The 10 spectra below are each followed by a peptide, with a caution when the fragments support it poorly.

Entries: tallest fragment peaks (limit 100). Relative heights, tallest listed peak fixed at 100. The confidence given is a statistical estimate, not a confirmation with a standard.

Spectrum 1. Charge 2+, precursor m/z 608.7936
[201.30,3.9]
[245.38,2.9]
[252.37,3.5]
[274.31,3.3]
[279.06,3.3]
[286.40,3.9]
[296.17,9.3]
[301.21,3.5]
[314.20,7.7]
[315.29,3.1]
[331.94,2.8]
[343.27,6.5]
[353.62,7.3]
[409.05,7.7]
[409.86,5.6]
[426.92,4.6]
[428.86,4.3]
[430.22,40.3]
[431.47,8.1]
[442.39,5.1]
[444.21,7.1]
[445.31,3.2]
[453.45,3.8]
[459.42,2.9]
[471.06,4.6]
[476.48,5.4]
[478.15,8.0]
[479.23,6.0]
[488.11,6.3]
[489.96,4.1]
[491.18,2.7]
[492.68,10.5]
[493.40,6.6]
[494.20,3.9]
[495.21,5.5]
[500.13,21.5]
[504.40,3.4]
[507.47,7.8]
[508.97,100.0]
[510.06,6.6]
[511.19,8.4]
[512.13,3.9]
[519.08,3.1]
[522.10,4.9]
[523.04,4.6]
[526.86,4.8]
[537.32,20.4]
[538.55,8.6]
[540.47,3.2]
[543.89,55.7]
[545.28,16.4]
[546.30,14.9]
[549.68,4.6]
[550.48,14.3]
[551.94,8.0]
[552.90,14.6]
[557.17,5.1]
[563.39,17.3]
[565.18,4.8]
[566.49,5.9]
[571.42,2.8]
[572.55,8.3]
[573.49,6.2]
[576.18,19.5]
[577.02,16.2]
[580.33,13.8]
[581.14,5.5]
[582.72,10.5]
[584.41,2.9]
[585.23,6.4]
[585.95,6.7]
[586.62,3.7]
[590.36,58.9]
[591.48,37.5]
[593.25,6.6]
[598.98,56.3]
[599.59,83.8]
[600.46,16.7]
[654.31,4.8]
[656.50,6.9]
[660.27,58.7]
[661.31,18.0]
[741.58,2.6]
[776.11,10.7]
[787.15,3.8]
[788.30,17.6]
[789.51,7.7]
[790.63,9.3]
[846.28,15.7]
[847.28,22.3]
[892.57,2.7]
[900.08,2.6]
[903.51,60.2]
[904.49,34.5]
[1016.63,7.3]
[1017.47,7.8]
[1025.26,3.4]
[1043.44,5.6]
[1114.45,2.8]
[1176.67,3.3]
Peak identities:
430.22 y4
545.28 y5 +D
660.27 y6 +N[Deamidated]
846.28 y8 +GE
903.51 y9 +G
508.97 y10++ +I
314.20 b3 +LSI
296.17 b3-H2O
654.31 b7-H2O
599.59 parent-H2O++
661.31 y6 M+1
904.49 y9 M+1
Leading candidate: LSIGGEN[Deamidated]DSPAR
Conf.: 98%
Chemical formula: C49H81N15O21 | Bond coverage: 6 of 11

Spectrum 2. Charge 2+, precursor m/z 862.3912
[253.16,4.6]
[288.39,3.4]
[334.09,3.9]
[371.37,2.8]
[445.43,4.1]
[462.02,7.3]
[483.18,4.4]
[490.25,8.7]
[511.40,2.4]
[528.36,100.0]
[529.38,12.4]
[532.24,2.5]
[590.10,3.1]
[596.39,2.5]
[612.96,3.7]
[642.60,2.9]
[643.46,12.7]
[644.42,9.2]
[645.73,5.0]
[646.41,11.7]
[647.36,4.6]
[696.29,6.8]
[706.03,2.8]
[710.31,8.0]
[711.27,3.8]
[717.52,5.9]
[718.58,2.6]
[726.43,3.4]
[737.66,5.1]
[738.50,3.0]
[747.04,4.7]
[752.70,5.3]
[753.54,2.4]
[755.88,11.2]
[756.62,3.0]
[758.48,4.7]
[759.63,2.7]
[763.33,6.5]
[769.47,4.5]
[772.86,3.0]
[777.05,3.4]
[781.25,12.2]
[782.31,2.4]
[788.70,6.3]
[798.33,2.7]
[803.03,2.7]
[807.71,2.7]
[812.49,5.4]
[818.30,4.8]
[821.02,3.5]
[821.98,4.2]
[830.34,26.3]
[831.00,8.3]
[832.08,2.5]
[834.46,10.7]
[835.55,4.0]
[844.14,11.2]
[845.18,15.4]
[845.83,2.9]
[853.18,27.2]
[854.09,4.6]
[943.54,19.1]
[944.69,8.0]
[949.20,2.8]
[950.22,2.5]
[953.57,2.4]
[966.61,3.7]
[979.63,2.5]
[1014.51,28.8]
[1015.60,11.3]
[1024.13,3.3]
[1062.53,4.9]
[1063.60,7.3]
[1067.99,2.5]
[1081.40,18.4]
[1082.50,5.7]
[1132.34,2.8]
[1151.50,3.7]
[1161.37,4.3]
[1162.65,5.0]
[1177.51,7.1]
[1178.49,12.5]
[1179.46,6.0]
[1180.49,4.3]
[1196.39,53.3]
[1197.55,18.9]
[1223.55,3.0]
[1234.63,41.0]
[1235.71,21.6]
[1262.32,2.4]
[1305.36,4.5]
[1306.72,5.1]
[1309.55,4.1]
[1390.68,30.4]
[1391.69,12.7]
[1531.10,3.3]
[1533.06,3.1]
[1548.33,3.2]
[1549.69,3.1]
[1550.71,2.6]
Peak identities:
288.39 y2 +IR
528.36 y4 +PE[Methyl]
643.46 y5 +D
758.48 y6 +D
943.54 y8 +AN
1014.51 y9 +A
1177.51 y10 +Y
1234.63 y11 +G
1390.68 y13 +GV
334.09 b2 +WM[Oxidation]
490.25 b4 +GV
710.31 b6 +GY
781.25 b7 +A
966.61 b9 +AN
1081.40 b10 +D
1196.39 b11 +D
1549.69 b14 +PE[Methyl]I
511.40 y4-NH3
763.33 b7-H2O
834.46 b8-H2O
1063.60 b10-H2O
1178.49 b11-H2O
853.18 parent-H2O++
711.27 b6 M+1
759.63 y6 M+1
782.31 b7 M+1
835.55 b8-H2O M+1
944.69 y8 M+1
1015.60 y9 M+1
1082.50 b10 M+1
1197.55 b11 M+1
1235.71 y11 M+1
1391.69 y13 M+1
1550.71 b14 M+1
Leading candidate: WM[Oxidation]GVGYAANDDPE[Methyl]IR
Conf.: 85%
Alternatives: another sequence or form 15%
Chemical formula: C75H110N20O25S | Bond coverage: 10 of 14

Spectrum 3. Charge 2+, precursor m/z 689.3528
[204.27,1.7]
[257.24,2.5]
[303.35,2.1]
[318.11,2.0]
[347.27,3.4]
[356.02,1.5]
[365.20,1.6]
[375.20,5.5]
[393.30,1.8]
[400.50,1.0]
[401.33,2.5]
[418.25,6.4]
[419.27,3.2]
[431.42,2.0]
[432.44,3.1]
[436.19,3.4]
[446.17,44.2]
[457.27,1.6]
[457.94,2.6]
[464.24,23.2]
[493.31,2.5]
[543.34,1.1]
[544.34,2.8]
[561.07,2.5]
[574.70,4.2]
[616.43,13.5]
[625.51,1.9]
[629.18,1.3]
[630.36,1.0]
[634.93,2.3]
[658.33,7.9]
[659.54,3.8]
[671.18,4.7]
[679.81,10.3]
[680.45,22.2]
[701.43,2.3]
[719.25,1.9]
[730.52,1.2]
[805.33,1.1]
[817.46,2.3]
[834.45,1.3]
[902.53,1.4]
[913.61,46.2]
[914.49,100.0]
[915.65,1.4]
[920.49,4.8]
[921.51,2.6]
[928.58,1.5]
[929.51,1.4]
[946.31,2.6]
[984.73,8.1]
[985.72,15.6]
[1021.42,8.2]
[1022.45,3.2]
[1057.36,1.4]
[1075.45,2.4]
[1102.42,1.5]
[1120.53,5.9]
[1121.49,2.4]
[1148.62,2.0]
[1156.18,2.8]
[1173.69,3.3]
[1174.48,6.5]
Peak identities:
303.35 y3 +VGK
431.42 y4 +Q
544.34 y5 +I
914.49 y9
457.94 y9++
985.72 y10 +A
493.31 y10++
1148.62 y11 +Y
464.24 b5
1075.45 b11
1174.48 b12 +V
616.43 y12-H2O++
375.20 b4-H2O
446.17 b5-H2O
701.43 b8-H2O
436.19 a5
680.45 parent-H2O++
915.65 y9 M+1
Leading candidate: AGTYAPSAN[Deamidated]IQVGK
Conf.: 70%
Alternatives: AGTYAPSANIQ[Deamidated]VGK 30%

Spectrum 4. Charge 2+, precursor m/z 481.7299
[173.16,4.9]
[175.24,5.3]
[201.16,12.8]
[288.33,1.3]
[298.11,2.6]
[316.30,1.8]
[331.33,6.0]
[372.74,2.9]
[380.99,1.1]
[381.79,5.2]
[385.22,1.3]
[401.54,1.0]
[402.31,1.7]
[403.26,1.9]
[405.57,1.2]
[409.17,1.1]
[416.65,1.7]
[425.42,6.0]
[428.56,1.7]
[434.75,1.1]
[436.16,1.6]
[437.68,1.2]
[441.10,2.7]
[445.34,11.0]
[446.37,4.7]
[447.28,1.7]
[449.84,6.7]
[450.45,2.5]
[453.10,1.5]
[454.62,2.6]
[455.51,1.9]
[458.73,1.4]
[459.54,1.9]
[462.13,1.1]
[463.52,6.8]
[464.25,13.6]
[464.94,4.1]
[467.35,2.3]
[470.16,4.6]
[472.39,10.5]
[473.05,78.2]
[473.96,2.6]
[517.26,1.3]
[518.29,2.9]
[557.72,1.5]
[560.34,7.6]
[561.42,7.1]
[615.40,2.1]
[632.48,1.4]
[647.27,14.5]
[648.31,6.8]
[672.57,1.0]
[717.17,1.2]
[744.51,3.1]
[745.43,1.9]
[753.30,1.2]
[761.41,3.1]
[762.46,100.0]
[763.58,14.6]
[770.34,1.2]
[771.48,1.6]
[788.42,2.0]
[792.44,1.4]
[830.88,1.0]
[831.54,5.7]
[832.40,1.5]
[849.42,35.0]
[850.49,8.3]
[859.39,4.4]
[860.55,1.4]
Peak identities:
175.24 y1 +R
331.33 y3 +GV
445.34 y4 +N
560.34 y5 +D
647.27 y6 +S
762.46 y7 +N[Deamidated]
381.79 y7++
849.42 y8 +S
425.42 y8++
201.16 b2 +IS
518.29 b5 +N[Deamidated]SD
788.42 b8 +NGV
298.11 b3-H2O
615.40 b6-NH3
173.16 a2
473.05 parent-H2O++
648.31 y6 M+1
763.58 y7 M+1
850.49 y8 M+1
Leading candidate: ISN[Deamidated]SDNGVR
Conf.: 90%
Alternatives: ISNSDN[Deamidated]GVR 10%
Chemical formula: C37H63N13O17 | Bond coverage: 7 of 8

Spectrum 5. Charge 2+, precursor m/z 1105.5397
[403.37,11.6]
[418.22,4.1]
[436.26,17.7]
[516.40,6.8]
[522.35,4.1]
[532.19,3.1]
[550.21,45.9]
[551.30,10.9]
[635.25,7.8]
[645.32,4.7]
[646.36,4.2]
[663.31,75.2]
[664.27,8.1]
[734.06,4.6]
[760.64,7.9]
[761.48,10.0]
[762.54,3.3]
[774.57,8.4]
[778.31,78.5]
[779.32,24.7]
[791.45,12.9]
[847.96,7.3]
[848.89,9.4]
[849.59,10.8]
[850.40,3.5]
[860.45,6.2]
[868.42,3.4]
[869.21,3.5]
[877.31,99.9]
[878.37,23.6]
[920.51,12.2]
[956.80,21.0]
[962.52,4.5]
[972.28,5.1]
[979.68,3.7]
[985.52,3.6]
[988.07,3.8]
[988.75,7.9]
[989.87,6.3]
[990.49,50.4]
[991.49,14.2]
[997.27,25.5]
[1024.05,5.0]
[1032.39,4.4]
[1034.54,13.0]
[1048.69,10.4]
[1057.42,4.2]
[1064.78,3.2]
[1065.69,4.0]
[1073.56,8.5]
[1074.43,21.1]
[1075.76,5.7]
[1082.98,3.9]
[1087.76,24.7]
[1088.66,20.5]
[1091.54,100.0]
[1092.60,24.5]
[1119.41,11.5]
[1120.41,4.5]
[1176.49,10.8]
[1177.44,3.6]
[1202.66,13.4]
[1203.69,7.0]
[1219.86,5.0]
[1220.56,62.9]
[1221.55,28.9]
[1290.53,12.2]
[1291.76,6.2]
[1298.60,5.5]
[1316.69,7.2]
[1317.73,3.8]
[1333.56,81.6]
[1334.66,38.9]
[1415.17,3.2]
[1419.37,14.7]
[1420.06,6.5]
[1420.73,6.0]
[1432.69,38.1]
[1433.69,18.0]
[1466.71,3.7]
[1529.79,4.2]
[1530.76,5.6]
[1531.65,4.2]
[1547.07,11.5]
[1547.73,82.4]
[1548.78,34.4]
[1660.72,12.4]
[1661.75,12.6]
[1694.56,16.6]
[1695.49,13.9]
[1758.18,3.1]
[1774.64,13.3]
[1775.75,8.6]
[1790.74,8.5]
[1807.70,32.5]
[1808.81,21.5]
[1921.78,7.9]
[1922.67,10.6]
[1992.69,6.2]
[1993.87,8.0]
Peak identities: no assignments
Leading candidate: none found

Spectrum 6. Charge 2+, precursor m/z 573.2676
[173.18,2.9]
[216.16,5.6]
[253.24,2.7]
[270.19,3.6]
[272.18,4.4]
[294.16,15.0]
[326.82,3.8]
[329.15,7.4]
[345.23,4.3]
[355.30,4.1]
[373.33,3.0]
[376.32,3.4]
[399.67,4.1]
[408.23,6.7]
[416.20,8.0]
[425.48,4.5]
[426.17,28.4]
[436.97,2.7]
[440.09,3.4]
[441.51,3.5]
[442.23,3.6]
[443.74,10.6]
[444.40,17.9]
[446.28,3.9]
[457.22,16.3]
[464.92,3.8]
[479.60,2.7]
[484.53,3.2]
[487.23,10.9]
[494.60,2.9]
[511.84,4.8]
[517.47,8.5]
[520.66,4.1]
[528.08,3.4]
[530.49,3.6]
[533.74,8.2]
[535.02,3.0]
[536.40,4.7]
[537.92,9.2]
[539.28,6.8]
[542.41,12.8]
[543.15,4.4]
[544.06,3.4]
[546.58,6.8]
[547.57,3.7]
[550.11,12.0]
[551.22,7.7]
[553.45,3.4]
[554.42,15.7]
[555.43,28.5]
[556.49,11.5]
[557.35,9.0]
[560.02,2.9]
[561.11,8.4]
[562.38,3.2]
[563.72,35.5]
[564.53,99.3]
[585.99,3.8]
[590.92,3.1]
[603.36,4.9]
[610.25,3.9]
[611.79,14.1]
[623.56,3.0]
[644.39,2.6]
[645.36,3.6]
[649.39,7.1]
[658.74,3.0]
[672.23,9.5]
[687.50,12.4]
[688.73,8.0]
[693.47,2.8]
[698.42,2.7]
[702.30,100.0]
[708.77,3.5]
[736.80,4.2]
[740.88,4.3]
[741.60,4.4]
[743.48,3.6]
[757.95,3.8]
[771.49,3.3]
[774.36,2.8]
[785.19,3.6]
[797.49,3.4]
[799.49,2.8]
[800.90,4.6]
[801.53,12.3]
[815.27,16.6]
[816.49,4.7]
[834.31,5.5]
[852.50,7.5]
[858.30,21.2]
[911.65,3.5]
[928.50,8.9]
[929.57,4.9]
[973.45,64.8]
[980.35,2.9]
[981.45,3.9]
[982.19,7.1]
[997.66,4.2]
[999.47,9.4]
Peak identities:
294.16 y2 +FK
457.22 y3 +Y
702.30 y5 +MN
801.53 y6 +V
858.30 y7 +G
973.45 y8 +N[Deamidated]
487.23 y8++
537.92 y9++ +T
173.18 b2 +AT
345.23 b4 +N[Deamidated]G
444.40 b5 +V
999.47 b9
270.19 b3-H2O
426.17 b5-H2O
672.23 b7-NH3
834.31 b8-H2O
981.45 b9-H2O
564.53 parent-H2O++
Leading candidate: ATN[Deamidated]GVMNYFK
Conf.: 99%
Chemical formula: C51H76N12O16S | Bond coverage: 8 of 9

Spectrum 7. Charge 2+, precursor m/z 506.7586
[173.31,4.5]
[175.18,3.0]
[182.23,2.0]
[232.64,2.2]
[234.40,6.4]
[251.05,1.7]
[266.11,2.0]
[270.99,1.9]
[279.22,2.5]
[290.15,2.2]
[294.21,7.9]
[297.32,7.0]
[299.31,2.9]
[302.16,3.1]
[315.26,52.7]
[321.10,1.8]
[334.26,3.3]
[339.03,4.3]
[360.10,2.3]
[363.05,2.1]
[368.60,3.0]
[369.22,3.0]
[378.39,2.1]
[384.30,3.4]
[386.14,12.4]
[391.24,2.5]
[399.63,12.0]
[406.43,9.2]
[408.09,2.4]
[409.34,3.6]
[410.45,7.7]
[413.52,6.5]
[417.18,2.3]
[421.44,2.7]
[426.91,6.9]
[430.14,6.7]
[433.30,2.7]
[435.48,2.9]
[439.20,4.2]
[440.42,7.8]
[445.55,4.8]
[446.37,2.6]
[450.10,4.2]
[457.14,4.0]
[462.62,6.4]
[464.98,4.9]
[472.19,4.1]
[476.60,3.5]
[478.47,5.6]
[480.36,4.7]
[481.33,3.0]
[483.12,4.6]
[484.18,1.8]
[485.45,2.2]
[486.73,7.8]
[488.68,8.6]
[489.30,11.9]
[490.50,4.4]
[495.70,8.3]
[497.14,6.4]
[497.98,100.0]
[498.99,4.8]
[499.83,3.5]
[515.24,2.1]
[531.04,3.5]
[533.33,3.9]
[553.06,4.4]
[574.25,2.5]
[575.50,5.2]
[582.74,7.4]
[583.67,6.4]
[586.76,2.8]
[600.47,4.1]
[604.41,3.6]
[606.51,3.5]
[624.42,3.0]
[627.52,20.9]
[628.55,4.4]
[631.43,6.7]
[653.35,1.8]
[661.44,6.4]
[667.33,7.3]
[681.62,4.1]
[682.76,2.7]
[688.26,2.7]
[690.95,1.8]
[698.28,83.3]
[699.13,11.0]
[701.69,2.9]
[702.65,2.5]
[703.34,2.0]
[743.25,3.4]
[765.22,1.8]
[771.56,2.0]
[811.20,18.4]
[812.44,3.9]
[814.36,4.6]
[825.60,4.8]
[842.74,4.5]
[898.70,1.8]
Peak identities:
294.21 y2 +FK
409.34 y3 +N[Deamidated]
627.52 y5 +FA
698.28 y6 +A
811.20 y7 +I
406.43 y7++
315.26 b3 +NSI
386.14 b4 +A
533.33 b5 +F
604.41 b6 +A
515.24 b5-H2O
497.98 parent-H2O++
628.55 y5 M+1
699.13 y6 M+1
Leading candidate: NSIAFAN[Deamidated]FK
Conf.: 98%
Chemical formula: C47H69N11O14 | Bond coverage: 6 of 8

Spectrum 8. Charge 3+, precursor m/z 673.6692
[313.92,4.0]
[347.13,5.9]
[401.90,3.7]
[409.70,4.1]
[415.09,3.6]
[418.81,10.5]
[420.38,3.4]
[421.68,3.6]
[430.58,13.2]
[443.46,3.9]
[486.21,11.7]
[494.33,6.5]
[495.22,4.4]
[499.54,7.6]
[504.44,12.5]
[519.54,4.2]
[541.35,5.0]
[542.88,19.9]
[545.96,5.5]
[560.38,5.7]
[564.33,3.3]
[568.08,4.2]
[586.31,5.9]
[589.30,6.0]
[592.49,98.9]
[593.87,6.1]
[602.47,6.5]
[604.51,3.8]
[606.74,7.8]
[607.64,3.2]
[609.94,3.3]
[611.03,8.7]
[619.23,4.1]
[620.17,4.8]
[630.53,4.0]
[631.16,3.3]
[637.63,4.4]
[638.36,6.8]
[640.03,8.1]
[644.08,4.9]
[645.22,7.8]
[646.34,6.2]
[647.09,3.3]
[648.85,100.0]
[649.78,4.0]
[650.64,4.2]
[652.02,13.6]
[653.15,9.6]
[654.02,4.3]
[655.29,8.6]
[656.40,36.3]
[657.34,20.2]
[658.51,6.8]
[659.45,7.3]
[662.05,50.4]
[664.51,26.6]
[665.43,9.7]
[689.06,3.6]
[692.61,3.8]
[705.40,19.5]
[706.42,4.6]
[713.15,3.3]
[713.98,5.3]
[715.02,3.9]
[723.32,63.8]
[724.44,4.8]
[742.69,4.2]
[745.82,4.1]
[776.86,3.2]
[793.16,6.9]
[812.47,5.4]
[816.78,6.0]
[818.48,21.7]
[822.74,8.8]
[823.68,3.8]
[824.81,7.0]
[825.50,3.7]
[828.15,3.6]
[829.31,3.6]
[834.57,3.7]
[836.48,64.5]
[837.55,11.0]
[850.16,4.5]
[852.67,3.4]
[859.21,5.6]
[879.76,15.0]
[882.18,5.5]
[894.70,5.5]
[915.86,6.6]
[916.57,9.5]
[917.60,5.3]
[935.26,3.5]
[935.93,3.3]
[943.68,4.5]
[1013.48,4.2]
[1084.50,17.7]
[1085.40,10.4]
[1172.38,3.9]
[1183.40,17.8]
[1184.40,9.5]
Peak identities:
347.13 y3 +DGR
494.33 y4 +F
723.32 y6 +N[Deamidated]N
836.48 y7 +I
418.81 y7++
586.31 b7
1013.48 b12
1084.50 b13 +A
542.88 b13++
1183.40 b14 +V
592.49 b14++
648.85 b15++ +I
705.40 y6-H2O
818.48 y7-H2O
640.03 b15-H2O++
724.44 y6 M+1
837.55 y7 M+1
1085.40 b13 M+1
1184.40 b14 M+1
Leading candidate: FAGGPGVVEGAAAVIN[Deamidated]NFDGR
Conf.: 55%
Alternatives: FAGGPGVVEGAAAVINN[Deamidated]FDGR 25%; another sequence or form 20%

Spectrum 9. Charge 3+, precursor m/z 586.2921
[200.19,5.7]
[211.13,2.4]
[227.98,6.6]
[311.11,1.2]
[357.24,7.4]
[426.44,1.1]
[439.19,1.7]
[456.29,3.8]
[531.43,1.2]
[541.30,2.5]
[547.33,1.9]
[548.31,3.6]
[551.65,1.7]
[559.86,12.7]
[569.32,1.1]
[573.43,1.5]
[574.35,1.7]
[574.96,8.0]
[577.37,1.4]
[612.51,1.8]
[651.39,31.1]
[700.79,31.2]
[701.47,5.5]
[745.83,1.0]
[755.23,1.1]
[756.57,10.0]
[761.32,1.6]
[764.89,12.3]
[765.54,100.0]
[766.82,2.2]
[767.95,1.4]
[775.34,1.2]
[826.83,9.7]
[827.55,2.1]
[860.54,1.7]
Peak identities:
541.30 y5
651.39 y12++
700.79 y13++ +V
765.54 y14++ +E
548.31 y15+++ +L
357.24 b3 +NLE
456.29 b4 +V
756.57 y14-H2O++
211.13 b2-NH3
200.19 a2
Leading candidate: NLEVLNDIAYAN[Deamidated]GGHR
Conf.: 95%
Chemical formula: C75H117N23O26 | Bond coverage: 5 of 15

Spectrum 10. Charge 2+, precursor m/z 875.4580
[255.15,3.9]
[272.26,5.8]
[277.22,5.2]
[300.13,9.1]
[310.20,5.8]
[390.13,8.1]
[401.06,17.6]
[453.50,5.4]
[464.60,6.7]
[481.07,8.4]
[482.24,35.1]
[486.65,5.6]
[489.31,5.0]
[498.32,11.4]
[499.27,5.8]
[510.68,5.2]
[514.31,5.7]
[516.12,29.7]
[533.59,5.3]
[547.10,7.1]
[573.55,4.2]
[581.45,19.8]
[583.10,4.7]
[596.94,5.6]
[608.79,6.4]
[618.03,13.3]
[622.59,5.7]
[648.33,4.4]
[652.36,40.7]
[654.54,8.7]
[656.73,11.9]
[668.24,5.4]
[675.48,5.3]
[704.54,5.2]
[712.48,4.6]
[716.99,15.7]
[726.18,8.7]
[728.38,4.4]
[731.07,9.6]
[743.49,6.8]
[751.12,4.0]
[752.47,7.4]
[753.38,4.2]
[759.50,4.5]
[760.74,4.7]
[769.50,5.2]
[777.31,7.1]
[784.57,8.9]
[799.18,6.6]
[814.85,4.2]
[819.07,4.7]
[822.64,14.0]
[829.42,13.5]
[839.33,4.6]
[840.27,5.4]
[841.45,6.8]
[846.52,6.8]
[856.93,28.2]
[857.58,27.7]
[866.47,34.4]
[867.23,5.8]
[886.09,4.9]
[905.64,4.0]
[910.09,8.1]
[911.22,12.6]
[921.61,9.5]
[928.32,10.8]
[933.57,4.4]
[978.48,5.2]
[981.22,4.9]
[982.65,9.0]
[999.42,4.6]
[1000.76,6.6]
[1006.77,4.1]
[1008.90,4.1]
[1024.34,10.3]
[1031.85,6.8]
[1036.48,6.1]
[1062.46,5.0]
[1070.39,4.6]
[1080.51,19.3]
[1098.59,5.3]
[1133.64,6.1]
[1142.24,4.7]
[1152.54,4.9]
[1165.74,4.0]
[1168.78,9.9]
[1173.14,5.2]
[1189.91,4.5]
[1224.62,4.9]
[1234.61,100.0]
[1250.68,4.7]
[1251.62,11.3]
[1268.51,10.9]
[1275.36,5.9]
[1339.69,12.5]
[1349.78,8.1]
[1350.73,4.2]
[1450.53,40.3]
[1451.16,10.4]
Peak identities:
310.20 y2 +YK
482.24 y4 +AT
581.45 y5 +V
652.36 y6 +A
822.64 y8 +AV
921.61 y9 +V
1036.48 y10 +D
1234.61 y12 +PT
618.03 y12++
1349.78 y13 +D
1450.53 y14 +T
726.18 y14++
300.13 b2 +WL
401.06 b3 +T
516.12 b4 +D
829.42 b7 +PTD
928.32 b8 +V
999.42 b9 +A
1098.59 b10 +V
1268.51 b12 +AV
1339.69 b13 +A
716.99 y14-H2O++
498.32 b4-H2O
1080.51 b10-H2O
1250.68 b12-H2O
272.26 a2
866.47 parent-H2O++
1350.73 y13 M+1
Leading candidate: WLTDPTDVAVAVATYK
Conf.: 99%
Chemical formula: C81H124N18O25 | Bond coverage: 12 of 15

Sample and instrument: This one is from Verticillium longisporum. Supernatant proteins precipitated with TCA/acetone, separated by 12% SDS-PAGE, lanes cut into ten slices, in-gel trypsin digestion; C18 PepMap nano-LC with LTQ Velos Pro MS/MS; Proteome Discoverer Sequest/Mascot search, spectral counting. Recorded for this sample: strain: Vl43; material: culture supernatant (exoproteome); medium: simulated xylem medium; time: 4 days in test medium after 4 days pre-culture. The digesting enzyme was trypsin. The measurements used LTQ Orbitrap Velos as the mass spectrometer and CID for fragmentation. Fragments were measured at unit resolution, so match them within 0.5 m/z.